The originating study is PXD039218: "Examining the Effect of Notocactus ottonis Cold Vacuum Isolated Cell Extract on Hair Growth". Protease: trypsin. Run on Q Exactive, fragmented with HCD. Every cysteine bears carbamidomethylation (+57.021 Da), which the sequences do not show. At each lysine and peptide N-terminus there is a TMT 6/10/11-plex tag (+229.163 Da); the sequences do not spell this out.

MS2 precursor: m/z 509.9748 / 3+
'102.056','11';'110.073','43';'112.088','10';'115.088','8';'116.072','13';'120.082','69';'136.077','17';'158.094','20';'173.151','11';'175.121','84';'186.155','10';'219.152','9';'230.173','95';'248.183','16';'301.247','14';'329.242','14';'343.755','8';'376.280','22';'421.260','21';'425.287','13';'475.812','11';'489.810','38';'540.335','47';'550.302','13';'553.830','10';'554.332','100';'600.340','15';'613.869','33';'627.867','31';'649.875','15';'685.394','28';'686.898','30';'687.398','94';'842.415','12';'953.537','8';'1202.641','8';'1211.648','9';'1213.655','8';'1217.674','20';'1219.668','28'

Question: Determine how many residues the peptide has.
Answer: The peptide has 8 residues.

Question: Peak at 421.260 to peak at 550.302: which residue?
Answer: That is a gap of 129.042, so it matches glutamate (E) (residue mass 129.043).

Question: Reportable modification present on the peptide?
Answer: No modifications to list.

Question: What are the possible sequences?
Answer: VKYEEFVR
Confidence: confident
Other candidates: nothing close

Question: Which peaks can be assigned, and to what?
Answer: {"y1": 175.121, "y3": 421.260, "y4": 550.302, "y6": 842.415, "y7(2+)": 600.340, "b1": 329.242, "b2(2+)": 343.755, "b3(2+)": 425.287, "b4(2+)": 489.810, "b5(2+)": 554.332, "b6(2+)": 627.867, "y1-17": 158.094, "a1": 301.247, "imm E": 102.056, "imm R-17": 112.088, "imm F": 120.082, "imm Y": 136.077, "cleaved tag": 230.173}

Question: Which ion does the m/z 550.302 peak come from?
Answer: That peak, m/z 550.302, is y4: the last 4 residues (EFVR), charge 1+.

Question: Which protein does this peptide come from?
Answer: Calmodulin-4 (Calm4, Q9JM83, Mus musculus), residues 136 to 143.

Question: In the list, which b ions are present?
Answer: b1, b2, b3, b4, b5 and b6.

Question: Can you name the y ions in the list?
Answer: y1, y3, y4, y6 and y7.